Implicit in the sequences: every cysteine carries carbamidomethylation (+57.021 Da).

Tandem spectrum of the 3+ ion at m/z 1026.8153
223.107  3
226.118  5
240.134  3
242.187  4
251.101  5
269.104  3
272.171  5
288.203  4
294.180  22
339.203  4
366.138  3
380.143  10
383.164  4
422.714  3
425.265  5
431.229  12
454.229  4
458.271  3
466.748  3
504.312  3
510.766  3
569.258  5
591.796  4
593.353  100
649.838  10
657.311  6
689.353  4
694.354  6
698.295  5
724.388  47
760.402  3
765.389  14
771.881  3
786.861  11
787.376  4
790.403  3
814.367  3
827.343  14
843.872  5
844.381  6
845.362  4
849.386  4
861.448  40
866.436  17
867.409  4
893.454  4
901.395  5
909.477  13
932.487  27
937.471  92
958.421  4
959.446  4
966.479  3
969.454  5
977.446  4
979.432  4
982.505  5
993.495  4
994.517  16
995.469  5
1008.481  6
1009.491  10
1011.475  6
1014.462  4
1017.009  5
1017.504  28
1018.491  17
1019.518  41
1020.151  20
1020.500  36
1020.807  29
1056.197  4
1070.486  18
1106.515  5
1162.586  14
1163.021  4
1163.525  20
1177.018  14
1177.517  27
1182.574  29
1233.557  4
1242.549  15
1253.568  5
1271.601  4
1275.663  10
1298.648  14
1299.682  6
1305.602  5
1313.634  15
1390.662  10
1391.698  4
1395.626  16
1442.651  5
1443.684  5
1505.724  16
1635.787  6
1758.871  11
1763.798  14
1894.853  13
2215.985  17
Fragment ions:
288.203 → y2
425.265 → y3
593.353 → y5
724.388 → y6
861.448 → y7
431.229 → y7^2
932.487 → y8
466.748 → y8^2
1019.518 → y9
1182.574 → y10
591.796 → y10^2
1313.634 → y11
657.311 → y11^2
1442.651 → y12
843.872 → y14^2
901.395 → y15^2
1070.486 → y18^2
1242.549 → y22^2
422.714 → y7-NH3^2
1233.557 → y22-H2O^2
1443.684 → b26-H2O^2
1020.807 → parent-H2O^3
339.203 → int(PQL)
454.229 → int(PQLD)
569.258 → int(PQLDD)
698.295 → int(PQLDDE)
844.381 → y14^2+i
Peptide: [Acetyl]-DRAPLTATAPQLDDEEMYSAHMPAHLR
Posterior probability: 99%
Lower-ranked matches: n/a
Calculated monoisotopic mass: 3077.4335 Da | Share of listed intensity explained: 39% | Source protein: Marginal zone B- and B1-cell-specific protein (MZB1, Q8WU39) | Protein's organism: Homo sapiens | Order not fixed by the main ion series: D1-L5, T6-A9, P10-L12, D14-E15, P23-A24, L26-R27

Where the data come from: In terms of species, the sample is from Homo sapiens. Recorded for this sample: material: colon mucosal biopsy (sigmoid colon); clinical group: healthy; treatment: formalin-fixed paraffin-embedded; time: 0 min before stabilization; method: label-free nanoLC-MS/MS, Q Exactive Plus, positive HCD. Method used for fragmentation: HCD.